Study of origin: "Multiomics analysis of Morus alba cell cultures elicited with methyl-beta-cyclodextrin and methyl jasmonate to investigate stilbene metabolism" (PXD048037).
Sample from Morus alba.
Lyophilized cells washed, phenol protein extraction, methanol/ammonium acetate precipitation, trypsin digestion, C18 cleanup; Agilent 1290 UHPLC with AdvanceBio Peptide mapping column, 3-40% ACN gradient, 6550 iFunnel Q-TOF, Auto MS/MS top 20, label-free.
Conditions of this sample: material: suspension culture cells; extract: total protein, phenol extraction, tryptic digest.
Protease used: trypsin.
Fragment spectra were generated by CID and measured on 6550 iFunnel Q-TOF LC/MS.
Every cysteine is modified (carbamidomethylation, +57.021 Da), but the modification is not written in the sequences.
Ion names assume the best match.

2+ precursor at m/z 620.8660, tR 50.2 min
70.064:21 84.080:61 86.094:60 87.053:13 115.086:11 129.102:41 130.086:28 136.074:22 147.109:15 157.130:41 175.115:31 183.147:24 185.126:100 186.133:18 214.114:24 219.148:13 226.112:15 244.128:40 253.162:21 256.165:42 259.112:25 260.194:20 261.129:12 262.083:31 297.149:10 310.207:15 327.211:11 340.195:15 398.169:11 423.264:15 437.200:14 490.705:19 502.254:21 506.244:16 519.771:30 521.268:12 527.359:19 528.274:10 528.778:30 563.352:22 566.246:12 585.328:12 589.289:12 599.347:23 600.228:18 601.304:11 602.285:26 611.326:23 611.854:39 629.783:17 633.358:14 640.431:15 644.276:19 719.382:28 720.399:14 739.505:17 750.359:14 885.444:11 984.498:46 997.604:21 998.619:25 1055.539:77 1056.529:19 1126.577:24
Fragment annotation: 260.19 -> y2 +LK | 527.36 -> y5 +PVA | 640.43 -> y6 +L | 739.51 -> y7 +V | 997.60 -> y10 +SGN | 563.35 -> y11++ +K | 244.13 -> b2 +DK | 601.30 -> b6 | 129.10 -> y1-H2O | 130.09 -> y1-NH3 | 611.85 -> precursor-H2O++ | 70.06 -> imm. P | 84.08 -> imm. K-NH3 | 86.09 -> imm. L/I
Best candidate: DKSGNVLPVALK 0.99
Mods: none
Theoretical neutral mass: 1239.7187 Da
Precursor mass error: -1.0 ppm
Bonds covered: 6 of 11
Residues the ladder does not order: S3-N5, P8-A10, L11-K12